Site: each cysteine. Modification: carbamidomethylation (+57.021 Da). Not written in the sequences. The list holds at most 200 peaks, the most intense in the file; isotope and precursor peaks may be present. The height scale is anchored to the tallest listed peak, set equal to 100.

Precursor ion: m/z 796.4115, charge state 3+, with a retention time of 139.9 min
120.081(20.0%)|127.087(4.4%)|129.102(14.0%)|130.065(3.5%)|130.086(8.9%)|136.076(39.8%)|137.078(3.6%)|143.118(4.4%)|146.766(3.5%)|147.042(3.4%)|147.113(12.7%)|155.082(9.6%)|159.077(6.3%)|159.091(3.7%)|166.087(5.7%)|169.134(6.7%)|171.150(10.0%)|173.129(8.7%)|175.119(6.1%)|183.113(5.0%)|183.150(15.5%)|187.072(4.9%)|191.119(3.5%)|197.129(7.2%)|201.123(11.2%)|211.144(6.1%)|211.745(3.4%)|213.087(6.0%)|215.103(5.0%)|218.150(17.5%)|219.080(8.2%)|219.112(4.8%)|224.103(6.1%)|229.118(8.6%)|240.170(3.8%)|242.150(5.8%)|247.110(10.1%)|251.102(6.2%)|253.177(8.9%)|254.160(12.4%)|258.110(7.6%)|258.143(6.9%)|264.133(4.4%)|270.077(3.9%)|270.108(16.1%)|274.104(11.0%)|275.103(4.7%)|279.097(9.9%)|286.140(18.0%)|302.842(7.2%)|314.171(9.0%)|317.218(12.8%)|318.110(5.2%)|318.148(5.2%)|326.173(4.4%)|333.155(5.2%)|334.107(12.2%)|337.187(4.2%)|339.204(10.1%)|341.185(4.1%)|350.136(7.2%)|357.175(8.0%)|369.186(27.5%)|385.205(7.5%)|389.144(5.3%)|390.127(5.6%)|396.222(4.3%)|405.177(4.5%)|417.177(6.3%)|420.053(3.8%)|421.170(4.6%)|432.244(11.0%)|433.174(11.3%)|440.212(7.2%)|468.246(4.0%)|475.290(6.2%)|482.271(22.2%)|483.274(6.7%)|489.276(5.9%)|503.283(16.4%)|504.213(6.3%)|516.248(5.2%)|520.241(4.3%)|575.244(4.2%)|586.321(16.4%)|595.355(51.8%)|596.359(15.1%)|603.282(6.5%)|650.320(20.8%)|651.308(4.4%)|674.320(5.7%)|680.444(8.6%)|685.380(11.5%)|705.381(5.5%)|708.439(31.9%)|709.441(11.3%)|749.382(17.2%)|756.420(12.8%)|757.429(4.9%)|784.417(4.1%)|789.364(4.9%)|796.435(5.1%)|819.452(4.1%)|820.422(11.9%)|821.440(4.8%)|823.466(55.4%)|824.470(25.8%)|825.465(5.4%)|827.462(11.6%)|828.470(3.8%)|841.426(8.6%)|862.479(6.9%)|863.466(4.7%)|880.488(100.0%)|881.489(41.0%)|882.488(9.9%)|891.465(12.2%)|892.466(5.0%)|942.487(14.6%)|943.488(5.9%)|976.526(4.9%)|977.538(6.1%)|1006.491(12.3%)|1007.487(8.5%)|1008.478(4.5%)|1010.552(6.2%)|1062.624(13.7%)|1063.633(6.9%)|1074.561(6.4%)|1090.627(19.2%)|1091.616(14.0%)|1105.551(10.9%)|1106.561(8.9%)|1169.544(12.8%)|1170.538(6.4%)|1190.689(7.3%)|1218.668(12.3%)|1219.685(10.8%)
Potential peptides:
#1 RPDLIIDGPLQYDAAVM[Oxidation]ADVAK | almost certain
Chemical formula: C105H171N27O34S | Monoisotopic mass: 2386.2202 Da | Mass error: -3.2 ppm | Explained intensity: 75% | Bonds covered: 20 of 21 | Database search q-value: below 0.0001 | Species: Proteus mirabilis | Neutral mass: 2386.213 Da | Residues the ladder does not order: R1-P2
Interpreted peaks: [(127.087, "int GP-CO"), (129.102, "y1-H2O"), (130.086, "y1-NH3"), (136.076, "Y immonium"), (137.078, "Y immonium iso1"), (147.113, "y1"), (155.082, "int GP"), (159.077, "int DA-CO"), (183.150, "int PL-CO"), (187.072, "int DA"), (201.123, "y2-NH3"), (211.144, "int PL"), (213.087, "int PD"), (215.103, "int DV"), (218.150, "y2"), (219.080, "int M[Oxidation]A"), (229.118, "int DL"), (242.150, "int LQ"), (247.110, "int VM[Oxidation]"), (251.102, "int YD-CO"), (254.160, "b2"), (258.110, "int DAA"), (270.108, "int DGP"), (279.097, "int YD"), (286.140, "int IDG"), (317.218, "y3"), (318.148, "int AVM[Oxidation]"), (326.173, "int PDL"), (334.107, "int M[Oxidation]AD"), (339.204, "int PLQ"), (350.136, "int YDA"), (357.175, "int DAAV"), (369.186, "b3"), (396.222, "int GPLQ"), (421.170, "int YDAA"), (432.244, "y4"), (433.174, "int VM[Oxidation]AD"), (482.271, "b4"), (483.274, "b4 iso1"), (489.276, "b9^2"), (503.283, "y5"), (520.241, "int LQYD"), (586.321, "y6-CH4SO"), (595.355, "b5"), (596.359, "b5 iso1"), (650.320, "y6"), (680.444, "a6"), (708.439, "b6"), (709.441, "b6 iso1"), (749.382, "y7"), (756.420, "y8-CH4SO"), (757.429, "y8-CH4SO iso1"), (784.417, "b14^2"), (820.422, "y8"), (823.466, "b7"), (824.470, "b7 iso1"), (827.462, "y9-CH4SO"), (828.470, "y9-CH4SO iso1"), (862.479, "b8-H2O"), (863.466, "b8-NH3"), (880.488, "b8"), (881.489, "b8 iso1"), (882.488, "b8 iso2"), (891.465, "y9"), (892.466, "y9 iso1"), (942.487, "y10-CH4SO"), (943.488, "y10-CH4SO iso1"), (977.538, "b9"), (1006.491, "y10"), (1007.487, "y10 iso1"), (1062.624, "a10"), (1063.633, "a10 iso1"), (1090.627, "b10"), (1105.551, "y11-CH4SO"), (1106.561, "y11-CH4SO iso1"), (1169.544, "y11"), (1170.538, "y11 iso1"), (1190.689, "a11"), (1218.668, "b11")]
Probable co-eluting peptide: VVDAMVASITESLQK, 2+, precursor 795.92. Ions: b3 314.171, b4 385.205, y4 475.290, b5 516.248, y6 705.381, y9 976.526

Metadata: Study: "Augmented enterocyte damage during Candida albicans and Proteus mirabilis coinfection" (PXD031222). Species listed for the study: Candida albicans and Proteus mirabilis HI4320. The peptides come from proteins digested with trypsin. Source instrument: Q Exactive HF.